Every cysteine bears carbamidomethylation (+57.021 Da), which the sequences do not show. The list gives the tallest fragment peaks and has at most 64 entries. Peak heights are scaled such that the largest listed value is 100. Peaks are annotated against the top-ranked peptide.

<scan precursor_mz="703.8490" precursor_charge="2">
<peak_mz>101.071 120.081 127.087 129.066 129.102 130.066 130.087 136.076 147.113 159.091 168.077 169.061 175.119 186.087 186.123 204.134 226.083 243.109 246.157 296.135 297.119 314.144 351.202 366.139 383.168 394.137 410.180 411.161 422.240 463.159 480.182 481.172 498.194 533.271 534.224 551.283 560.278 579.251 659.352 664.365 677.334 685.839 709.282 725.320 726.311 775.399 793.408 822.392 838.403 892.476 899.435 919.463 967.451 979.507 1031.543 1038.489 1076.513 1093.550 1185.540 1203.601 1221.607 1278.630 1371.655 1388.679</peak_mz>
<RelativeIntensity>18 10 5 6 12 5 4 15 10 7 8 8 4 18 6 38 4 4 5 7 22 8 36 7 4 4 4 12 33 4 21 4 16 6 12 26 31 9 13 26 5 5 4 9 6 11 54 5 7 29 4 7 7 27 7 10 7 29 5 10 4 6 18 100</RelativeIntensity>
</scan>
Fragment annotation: y1 at 147.113, y2 at 204.134, y3 at 351.202, y4 at 422.240, y5 at 551.283, y6 at 664.365, y7 at 793.408, y8 at 892.476, y9 at 979.507, y10 at 1093.550, y11 at 1221.607, y12 at 1278.630, b2 at 186.087, b3 at 314.144, y1-H2O at 129.102, y1-NH3 at 130.087, y2-H2O at 186.123, y5-H2O at 533.271, y7-H2O at 775.399, y11-H2O at 1203.601, b2-H2O at 168.077, b2-NH3 at 169.061, b3-H2O at 296.135, b3-NH3 at 297.119, b4-H2O at 410.180, b4-NH3 at 411.161, b5-NH3 at 498.194, b7-H2O at 725.320, b7-NH3 at 726.311, b8-H2O at 838.403, b9-H2O at 967.451, b10-H2O at 1038.489, a1 at 101.071, internal QN at 243.109, F immonium at 120.081
Candidate: QGQNSVEIEAFGK, very high, 99%
Mods: none
Chemical formula: C60H95N17O22
Calculated mass: 1405.6838 Da
Intensity explained: 63%
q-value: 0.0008
From protein: Outer membrane porin F (oprF, P13794)
Species: Pseudomonas aeruginosa
Order not shown by the fragments: none

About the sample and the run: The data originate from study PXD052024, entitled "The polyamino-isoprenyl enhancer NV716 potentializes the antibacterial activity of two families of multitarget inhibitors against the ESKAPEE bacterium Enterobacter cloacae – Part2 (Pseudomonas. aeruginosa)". organism=Pseudomonas aeruginosa BWHPSA046. Sample details: strain: PAO1; material: total cell lysate; extract: streptavidin enrichment of desthiobiotin-clicked proteins. The enzyme used for digestion was trypsin. Source instrument: Q Exactive Plus. The software merged each recognised isotope cluster into one peak at charge 1.